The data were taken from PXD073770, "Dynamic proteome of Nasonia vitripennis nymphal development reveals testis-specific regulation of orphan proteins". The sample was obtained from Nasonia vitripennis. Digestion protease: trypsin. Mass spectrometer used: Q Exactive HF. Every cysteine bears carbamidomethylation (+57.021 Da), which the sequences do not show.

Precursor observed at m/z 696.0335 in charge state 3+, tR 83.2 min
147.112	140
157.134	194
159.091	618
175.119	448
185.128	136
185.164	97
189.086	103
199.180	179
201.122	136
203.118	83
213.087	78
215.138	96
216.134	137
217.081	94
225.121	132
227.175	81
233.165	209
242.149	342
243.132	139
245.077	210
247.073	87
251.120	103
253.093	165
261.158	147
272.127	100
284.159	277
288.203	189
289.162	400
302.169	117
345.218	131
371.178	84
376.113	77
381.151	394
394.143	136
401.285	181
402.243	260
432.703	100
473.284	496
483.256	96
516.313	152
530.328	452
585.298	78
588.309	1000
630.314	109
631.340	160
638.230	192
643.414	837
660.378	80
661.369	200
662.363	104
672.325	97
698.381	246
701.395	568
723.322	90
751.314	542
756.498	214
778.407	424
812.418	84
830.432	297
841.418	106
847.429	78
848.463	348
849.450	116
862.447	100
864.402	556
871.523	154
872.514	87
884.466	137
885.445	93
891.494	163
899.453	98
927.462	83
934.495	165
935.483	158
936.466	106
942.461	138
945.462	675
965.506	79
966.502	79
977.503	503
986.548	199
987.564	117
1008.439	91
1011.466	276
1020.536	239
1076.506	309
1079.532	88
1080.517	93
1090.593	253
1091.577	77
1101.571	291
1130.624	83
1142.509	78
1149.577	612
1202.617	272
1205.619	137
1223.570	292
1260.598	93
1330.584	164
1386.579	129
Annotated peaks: imm. W at 159.091 | y1 at 175.119 | b2 at 216.134 | y2 at 288.203 | y3 at 401.285 | PTGGGL internal at 483.256 | y4 at 530.328 | b7 at 585.298 | y5 at 643.414 | b8 at 698.381 | y6 at 756.498 | y7 at 871.523 | b9 at 884.466 | y17-NH3++ at 927.462 | y8 at 986.548 | y9 at 1101.571 | y10 at 1202.617 | b13 at 1330.584
Best hit: SKPTGGGLWTDDDILELIR
Chance of being right: 0.99
Mods: none; Precursor error: +2.1 ppm; Explained intensity: 23%; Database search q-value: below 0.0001; Species: Nasonia vitripennis
Apparently also in the isolation window: DHQPCIIFMDEIDAIGGR, charge 3, m/z 696.33; its peaks: b2 at 253.093 | y3 at 289.162 | b3 at 381.151 | y4 at 402.243 | y5 at 473.284 | y6 at 588.309 | b5 at 638.230 | y7 at 701.395 | b6 at 751.314 | y8 at 830.432 | b7 at 864.402 | y9 at 945.462 | b8 at 1011.466 | y10 at 1076.506 | b9 at 1142.509 | y11 at 1223.570 | b11 at 1386.579